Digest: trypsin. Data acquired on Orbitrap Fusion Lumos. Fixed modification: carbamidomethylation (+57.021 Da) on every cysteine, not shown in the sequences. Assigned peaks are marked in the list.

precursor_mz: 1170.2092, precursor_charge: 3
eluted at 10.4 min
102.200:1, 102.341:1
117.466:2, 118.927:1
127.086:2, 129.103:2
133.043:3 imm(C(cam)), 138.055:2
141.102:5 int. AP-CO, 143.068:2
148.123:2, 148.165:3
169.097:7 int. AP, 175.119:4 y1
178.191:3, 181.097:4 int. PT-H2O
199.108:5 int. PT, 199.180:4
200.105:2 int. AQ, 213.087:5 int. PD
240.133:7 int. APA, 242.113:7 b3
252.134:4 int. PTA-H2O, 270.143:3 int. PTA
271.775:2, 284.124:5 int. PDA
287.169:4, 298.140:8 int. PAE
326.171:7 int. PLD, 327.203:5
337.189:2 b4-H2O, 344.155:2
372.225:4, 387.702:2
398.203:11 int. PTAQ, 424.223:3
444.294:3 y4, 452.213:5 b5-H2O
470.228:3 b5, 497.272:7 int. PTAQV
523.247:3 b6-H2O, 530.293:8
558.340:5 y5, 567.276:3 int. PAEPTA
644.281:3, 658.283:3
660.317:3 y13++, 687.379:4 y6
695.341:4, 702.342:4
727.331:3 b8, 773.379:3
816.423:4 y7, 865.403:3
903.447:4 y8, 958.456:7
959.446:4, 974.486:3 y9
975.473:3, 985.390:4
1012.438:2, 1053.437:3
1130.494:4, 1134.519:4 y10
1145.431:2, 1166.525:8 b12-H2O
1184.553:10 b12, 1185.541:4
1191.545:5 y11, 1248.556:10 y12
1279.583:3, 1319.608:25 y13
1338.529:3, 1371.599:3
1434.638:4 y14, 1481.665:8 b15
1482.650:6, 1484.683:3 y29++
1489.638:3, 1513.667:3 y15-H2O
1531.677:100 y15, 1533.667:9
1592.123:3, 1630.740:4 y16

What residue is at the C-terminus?
Arginine [R].

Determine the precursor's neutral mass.
Taking the proton mass 1.00728 off the m/z and then multiplying by 3 gives 3507.606 Da.

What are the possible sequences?
1. SGPLDAGEEEKAPAEPTAQVPDAGGCASEENGVLR: firm

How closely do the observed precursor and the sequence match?
Theoretical m/z = 1170.2093, thus error = -0.1 ppm.

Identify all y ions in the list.
y1, y4, y5, y6, y7, y8, y9, y10, y11, y12, y13, y14, y15, y16 and y29.

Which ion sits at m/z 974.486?
Ion: y9. m/z: 974.486. Corresponds to the last 9 residues (ASEENGVLR), charge 1+.